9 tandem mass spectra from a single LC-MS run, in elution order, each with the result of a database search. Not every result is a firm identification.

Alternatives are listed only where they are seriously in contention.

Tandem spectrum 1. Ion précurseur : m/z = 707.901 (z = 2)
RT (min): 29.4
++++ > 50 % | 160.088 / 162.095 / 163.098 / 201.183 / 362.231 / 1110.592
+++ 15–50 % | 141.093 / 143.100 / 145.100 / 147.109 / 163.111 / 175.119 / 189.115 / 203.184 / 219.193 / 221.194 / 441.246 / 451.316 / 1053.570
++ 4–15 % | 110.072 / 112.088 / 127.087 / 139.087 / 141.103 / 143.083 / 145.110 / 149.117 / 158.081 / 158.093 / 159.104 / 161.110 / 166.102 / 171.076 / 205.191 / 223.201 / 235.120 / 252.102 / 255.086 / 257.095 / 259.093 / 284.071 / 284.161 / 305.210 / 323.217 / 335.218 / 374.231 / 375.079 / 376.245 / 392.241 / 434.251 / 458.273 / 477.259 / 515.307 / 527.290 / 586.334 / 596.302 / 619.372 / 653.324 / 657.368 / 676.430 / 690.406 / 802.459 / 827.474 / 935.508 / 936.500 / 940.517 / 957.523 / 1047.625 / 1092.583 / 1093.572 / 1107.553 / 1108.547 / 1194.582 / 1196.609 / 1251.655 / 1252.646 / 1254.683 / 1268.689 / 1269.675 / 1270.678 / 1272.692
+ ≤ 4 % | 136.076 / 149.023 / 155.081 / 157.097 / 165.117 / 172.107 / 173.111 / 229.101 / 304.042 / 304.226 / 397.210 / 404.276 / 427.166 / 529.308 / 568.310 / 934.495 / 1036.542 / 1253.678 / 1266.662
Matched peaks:
175.119 y1
458.273 y4
529.308 y5
586.334 y6
657.368 y7
827.474 y9
940.517 y10
1053.570 y11
527.290 y11++
362.231 b1
957.523 b8
158.093 y1-NH3
441.246 y4-NH3
1036.542 y11-NH3
112.088 Imm-R-NH3
305.210 whole tag
What it could be:
* [iTRAQ8plex]-GP[Oxidation]P[Oxidation]GLAGAP[Oxidation]GLR	75%

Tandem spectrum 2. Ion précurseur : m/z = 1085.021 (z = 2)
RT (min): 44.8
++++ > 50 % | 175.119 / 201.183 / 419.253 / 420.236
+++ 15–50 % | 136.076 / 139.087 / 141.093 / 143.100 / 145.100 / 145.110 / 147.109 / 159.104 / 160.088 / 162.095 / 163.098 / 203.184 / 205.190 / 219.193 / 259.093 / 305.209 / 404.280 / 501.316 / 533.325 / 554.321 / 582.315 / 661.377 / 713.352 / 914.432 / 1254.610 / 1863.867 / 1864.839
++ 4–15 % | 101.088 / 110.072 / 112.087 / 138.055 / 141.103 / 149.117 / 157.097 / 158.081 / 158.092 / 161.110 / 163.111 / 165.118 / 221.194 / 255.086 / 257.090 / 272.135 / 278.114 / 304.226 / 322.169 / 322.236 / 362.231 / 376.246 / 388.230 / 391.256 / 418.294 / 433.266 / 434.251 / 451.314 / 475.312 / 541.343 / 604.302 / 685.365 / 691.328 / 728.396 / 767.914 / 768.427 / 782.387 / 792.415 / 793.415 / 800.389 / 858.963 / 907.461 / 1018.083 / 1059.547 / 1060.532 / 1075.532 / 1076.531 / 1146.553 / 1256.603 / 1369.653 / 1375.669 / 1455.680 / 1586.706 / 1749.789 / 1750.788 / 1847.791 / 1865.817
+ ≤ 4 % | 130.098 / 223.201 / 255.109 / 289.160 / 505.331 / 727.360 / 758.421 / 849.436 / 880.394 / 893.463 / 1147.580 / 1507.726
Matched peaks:
175.119 y1
289.160 y2
388.230 y3
501.316 y4
793.415 y6
907.461 y7
1254.610 y10
1455.680 y12
1586.706 y13
1749.789 y14
419.253 b1
582.315 b2
713.352 b3
800.389 b4
914.432 b5
158.092 y1-NH3
272.135 y2-NH3
782.387 b4-H2O
391.256 a1
554.321 a2
685.365 a3
1075.532 p-H2O++
112.087 Imm-R-NH3
136.076 Imm-Y
305.209 whole tag
1750.788 y14 isotope
What it could be:
* [iTRAQ8plex]-NYMSNPSYNYEIVNR as its M+1 isotope	99%
Chemical formula: C88[13C]7H142N25[15N]O30S | Theoretical neutral mass: 2167.0311 Da | Protein's organism: Homo sapiens

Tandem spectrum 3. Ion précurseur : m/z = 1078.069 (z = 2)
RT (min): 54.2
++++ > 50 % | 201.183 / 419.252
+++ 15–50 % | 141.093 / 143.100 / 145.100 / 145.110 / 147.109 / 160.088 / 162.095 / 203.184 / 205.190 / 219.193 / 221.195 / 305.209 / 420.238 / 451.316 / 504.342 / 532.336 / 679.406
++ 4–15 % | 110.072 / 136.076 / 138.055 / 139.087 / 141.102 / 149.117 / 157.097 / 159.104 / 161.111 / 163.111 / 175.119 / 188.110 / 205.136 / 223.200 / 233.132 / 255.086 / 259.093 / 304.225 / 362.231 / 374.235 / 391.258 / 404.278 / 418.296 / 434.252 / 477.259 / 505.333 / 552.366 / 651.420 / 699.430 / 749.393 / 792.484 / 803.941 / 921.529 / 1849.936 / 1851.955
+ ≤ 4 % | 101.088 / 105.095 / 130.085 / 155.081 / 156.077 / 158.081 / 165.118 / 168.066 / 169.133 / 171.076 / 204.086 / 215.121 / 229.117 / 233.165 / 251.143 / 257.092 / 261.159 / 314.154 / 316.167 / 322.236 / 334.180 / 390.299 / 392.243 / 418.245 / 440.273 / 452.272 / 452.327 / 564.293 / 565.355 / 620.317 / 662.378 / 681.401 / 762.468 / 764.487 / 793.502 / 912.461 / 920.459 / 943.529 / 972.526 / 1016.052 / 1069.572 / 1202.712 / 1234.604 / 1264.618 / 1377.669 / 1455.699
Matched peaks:
451.316 y1
552.366 y2
699.430 y3
972.526 y6
419.252 b1
532.336 b2
679.406 b3
792.484 b4
921.529 b5
1455.699 b10
662.378 b3-NH3
391.258 a1
504.342 a2
764.487 a4
305.209 whole tag
What it could be:
* [iTRAQ8plex]-NIFIEC[Carbamidomethyl]TGTDFTK[iTRAQ8plex] as its M+1 isotope	99%
Chemical formula: C82[13C]14H152N22[15N]2O29S | Theoretical neutral mass: 2153.1288 Da | Protein's organism: Homo sapiens

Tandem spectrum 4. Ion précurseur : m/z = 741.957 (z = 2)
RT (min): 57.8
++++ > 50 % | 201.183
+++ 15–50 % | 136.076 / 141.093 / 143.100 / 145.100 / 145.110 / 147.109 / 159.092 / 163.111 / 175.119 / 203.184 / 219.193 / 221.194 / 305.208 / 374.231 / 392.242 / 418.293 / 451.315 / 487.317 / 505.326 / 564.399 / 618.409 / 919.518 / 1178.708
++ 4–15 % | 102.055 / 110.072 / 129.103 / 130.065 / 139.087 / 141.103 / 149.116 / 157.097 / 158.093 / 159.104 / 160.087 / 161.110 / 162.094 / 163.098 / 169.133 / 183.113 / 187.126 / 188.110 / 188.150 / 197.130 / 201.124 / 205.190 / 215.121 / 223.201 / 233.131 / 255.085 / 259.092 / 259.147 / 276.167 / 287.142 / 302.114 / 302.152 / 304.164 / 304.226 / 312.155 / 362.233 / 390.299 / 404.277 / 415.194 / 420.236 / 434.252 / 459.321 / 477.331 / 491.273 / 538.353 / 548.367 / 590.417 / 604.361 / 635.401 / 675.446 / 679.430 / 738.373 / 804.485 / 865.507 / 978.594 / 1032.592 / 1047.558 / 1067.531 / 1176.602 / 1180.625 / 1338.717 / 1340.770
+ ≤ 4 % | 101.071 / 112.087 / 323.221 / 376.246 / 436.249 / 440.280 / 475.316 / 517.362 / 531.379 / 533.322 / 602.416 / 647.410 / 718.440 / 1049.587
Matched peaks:
451.315 y1
564.399 y2
679.430 y3
865.507 y4
978.594 y5
392.242 b1
505.326 b2
618.409 b3
804.485 b4
919.518 b5
1032.592 b6
487.317 b2-H2O
477.331 a2
590.417 a3
415.194 internal-LWD
159.092 Imm-W
305.208 whole tag
What it could be:
* [iTRAQ8plex]-SILWDLK[iTRAQ8plex]	99%
Chemical formula: C56[13C]14H115N15[15N]2O17 | Theoretical neutral mass: 1481.9067 Da | Protein's organism: Homo sapiens | Specificity: one end was not made by the enzyme

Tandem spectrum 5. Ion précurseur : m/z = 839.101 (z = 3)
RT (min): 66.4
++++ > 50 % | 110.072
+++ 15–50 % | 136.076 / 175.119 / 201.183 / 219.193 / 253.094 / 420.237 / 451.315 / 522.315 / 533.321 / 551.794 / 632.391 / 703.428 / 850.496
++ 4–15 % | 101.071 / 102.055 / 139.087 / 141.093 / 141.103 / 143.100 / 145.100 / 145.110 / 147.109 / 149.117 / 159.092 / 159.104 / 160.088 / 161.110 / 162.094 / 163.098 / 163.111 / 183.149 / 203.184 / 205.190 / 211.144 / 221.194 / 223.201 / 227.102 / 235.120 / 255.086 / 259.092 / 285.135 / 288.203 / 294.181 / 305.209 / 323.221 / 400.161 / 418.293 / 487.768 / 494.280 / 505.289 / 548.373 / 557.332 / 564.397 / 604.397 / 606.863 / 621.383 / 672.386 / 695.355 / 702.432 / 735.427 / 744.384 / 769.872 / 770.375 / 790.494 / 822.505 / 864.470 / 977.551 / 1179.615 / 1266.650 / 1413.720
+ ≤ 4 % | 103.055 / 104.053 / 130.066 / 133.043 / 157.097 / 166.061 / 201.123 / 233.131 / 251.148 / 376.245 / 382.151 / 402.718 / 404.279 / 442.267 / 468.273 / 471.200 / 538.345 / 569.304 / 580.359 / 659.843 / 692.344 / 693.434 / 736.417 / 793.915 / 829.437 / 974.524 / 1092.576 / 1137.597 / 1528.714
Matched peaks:
175.119 y1
288.203 y2
522.315 y4
621.383 y5
735.427 y6
864.470 y7
977.551 y8
1092.576 y9
1179.615 y10
1266.650 y11
1413.720 y12
420.237 b1
533.321 b2
632.391 b3
703.428 b4
850.496 b5
494.280 b6++
551.794 b7++
769.872 b11++
505.289 y4-NH3
659.843 b9-H2O++
604.397 a3
822.505 a5
400.161 internal-FHD
471.200 internal-AFHD
102.055 Imm-E
110.072 Imm-H
770.375 b11++ isotope
What it could be:
* [iTRAQ8plex]-DLVAFHDFSSDLENVPHLR	99%
Chemical formula: C106[13C]7H171N30[15N]O34 | Theoretical neutral mass: 2514.2810 Da | Protein's organism: Homo sapiens | Specificity: one end was not made by the enzyme

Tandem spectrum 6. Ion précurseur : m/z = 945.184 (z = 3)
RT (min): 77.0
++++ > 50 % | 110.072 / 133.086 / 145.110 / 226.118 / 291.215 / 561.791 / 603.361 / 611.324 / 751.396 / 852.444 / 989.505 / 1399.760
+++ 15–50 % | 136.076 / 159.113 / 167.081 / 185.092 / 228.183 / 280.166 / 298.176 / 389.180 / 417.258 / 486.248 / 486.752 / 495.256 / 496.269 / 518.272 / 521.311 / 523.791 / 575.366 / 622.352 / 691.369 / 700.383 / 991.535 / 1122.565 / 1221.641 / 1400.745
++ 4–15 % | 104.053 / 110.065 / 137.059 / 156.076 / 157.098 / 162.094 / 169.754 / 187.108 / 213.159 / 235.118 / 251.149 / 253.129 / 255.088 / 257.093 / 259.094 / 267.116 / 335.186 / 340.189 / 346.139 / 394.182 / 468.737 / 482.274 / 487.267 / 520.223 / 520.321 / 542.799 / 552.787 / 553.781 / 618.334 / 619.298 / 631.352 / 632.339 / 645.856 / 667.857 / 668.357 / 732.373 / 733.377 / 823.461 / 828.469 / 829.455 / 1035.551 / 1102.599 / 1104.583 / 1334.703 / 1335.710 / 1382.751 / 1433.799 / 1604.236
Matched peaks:
136.076 Imm-Y
What it could be:
* [iTRAQ8plex]-AASPYSQRPASPTAIRRIGSVTSR	30%

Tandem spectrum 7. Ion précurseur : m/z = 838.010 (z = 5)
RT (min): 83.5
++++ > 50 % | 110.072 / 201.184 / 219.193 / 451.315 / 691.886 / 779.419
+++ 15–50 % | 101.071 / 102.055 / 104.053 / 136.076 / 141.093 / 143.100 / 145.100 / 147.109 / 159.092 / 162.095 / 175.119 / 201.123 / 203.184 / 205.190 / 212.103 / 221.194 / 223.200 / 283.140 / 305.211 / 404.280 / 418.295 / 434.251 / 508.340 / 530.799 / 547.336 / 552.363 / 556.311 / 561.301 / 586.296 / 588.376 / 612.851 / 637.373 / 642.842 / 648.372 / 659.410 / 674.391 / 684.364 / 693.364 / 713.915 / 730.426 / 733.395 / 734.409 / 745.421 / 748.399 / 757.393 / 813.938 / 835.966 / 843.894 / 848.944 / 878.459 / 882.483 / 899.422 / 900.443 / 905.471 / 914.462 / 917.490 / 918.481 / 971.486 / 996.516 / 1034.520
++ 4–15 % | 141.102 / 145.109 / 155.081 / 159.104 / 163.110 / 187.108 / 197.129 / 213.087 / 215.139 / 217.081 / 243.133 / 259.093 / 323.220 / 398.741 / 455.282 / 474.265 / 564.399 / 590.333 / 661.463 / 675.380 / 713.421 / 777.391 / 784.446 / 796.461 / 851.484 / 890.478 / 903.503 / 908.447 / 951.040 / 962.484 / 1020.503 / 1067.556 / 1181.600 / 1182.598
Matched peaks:
175.119 y1
474.265 y4
561.301 y5
674.391 y6
745.421 y7
882.483 y8
996.516 y9
1067.556 y10
1181.600 y11
843.894 y15++
434.251 b1
547.336 b2
733.395 b4
905.471 b6
1034.520 b7
586.296 b8++
642.842 b9++
693.364 b10++
757.393 b11++
813.938 b12++
878.459 b13++
971.486 b15++
777.391 y14-H2O++
899.422 y16-NH3++
684.364 b10-H2O++
748.399 b11-H2O++
962.484 b15-H2O++
101.071 Imm-Q
102.055 Imm-E
110.072 Imm-H
305.211 whole tag
1182.598 y11 isotope
What it could be:
* [iTRAQ8plex]-EIGEATEHLTQLEADLTDVQDENFNANHALSGLER as its M+2 isotope	90%
* [iTRAQ8plex]-EIGEATEHLTQLEADLTDVQ[Deamidated]DENFNANHALSGLER as its M+1 isotope	5%
Chemical formula: C170[13C]7H279N50[15N]O66 | Theoretical neutral mass: 4183.0248 Da | Protein's organism: Homo sapiens

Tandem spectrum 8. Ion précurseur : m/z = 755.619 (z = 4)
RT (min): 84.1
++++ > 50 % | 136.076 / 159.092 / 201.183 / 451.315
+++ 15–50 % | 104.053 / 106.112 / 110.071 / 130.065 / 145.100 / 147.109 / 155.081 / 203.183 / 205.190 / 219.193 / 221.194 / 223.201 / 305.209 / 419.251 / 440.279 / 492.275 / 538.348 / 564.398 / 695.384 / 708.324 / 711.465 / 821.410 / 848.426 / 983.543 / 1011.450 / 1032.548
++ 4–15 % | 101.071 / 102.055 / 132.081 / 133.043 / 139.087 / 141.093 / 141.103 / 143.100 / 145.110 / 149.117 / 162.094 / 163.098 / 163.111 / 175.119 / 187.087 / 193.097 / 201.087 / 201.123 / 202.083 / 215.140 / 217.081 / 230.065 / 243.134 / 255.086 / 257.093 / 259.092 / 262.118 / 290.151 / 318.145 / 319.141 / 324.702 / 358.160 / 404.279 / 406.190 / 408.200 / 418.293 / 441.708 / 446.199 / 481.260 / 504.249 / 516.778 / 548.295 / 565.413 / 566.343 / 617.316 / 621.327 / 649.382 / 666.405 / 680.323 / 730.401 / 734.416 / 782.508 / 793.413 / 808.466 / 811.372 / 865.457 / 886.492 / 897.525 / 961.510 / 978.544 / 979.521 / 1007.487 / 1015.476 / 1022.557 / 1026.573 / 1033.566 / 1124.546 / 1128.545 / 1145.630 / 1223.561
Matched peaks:
451.315 y1
538.348 y2
666.405 y3
886.492 y5
983.543 y6
492.275 y6++
419.251 b1
548.295 b2
708.324 b3
821.410 b4
1007.487 b5
1223.561 b7
649.382 y3-NH3
324.702 y3-H2O++
680.323 a3
793.413 a4
318.145 internal-GYP
319.141 internal-NFG
446.199 internal-PGYQ
101.071 Imm-Q
102.055 Imm-E
104.053 Imm-M
133.043 Imm-C(cam)
136.076 Imm-Y
159.092 Imm-W
305.209 whole tag
What it could be:
* [iTRAQ8plex]-NEC[Carbamidomethyl]LWTDMLSNFGYPGYQSK[iTRAQ8plex] as its M+1 isotope	95%
Chemical formula: C121[13C]14H200N32[15N]2O40S2 | Theoretical neutral mass: 3017.4513 Da | Protein's organism: Homo sapiens

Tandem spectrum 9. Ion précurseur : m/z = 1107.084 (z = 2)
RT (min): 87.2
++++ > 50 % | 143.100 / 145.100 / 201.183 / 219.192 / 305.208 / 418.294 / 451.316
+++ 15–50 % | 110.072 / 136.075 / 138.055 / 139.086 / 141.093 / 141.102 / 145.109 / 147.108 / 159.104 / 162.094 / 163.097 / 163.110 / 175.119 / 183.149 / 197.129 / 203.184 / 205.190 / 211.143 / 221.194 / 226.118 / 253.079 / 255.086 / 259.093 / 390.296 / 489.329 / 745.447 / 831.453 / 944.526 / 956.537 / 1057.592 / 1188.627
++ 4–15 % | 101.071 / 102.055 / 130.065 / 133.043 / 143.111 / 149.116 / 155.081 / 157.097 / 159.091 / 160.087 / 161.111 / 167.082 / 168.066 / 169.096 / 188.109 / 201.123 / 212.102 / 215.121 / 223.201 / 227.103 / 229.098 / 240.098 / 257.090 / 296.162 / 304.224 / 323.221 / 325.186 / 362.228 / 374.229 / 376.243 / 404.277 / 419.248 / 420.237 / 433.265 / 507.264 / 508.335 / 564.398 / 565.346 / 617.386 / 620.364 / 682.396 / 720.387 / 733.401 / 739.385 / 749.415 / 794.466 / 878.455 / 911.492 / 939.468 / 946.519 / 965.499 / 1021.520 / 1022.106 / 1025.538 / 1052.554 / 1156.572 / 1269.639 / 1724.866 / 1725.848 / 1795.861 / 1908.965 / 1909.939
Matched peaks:
175.119 y1
507.264 y4
831.453 y8
944.526 y9
1057.592 y10
1188.627 y11
1724.866 y15
1795.861 y16
418.294 b1
489.329 b2
620.364 b3
749.415 b4
878.455 b5
1025.538 b6
1156.572 b7
1269.639 b8
390.296 a1
102.055 Imm-E
What it could be:
* [iTRAQ8plex]-LAMQ[Deamidated]EFMILPVGAANFR	99%
Chemical formula: C94[13C]7H161N24[15N]O26S2 | Theoretical neutral mass: 2212.1691 Da | Protein's organism: Homo sapiens

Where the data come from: In terms of species, the sample is from Homo sapiens. The sample: material: uterosacral ligament connective tissue. Proteins were cut into peptides with trypsin. The peptides were measured on Q Exactive.